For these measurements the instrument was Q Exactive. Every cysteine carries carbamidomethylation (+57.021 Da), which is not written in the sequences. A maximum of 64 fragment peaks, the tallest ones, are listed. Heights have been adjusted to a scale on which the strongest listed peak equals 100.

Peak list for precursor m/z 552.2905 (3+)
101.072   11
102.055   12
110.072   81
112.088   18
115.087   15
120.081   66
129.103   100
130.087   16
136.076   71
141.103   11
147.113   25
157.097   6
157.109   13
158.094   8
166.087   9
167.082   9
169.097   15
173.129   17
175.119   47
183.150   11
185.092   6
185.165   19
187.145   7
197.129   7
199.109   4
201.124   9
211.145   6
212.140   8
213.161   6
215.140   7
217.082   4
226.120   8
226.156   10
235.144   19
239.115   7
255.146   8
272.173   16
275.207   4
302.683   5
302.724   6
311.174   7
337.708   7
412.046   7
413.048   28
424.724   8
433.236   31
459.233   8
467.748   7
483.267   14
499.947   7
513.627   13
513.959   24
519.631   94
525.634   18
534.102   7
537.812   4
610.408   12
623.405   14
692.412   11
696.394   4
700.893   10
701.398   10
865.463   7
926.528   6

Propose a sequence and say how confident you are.
RPGIAKS(ph)PERPNPR - almost certain

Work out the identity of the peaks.
175.12: y1, 272.17: y2, 483.27: y4, 865.46: y7, 433.24: y7 2+, 623.41: b6, 157.11: y1-H2O, 158.09: y1-NH3, 255.15: y2-NH3, 424.72: y7-NH3 2+, 467.75: y8-H3PO4 2+, 700.89: y13-H3PO4 2+, 692.41: b7-H3PO4, 537.81: b10-H3PO4 2+, 519.63: p-H3PO4 3+, 102.06: imm(E), 112.09: imm(R-NH3), 701.40: y13-H3PO4 2+ isotope

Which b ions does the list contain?
b6.

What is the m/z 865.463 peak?
Assignment for m/z 865.463: y7, i.e. the last 7 residues (PERPNPR), charge 1+.

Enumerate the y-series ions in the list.
y1, y2, y4 and y7.

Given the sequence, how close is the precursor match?
Taking 552.2894 as the calculated m/z, the error equals +2.0 ppm.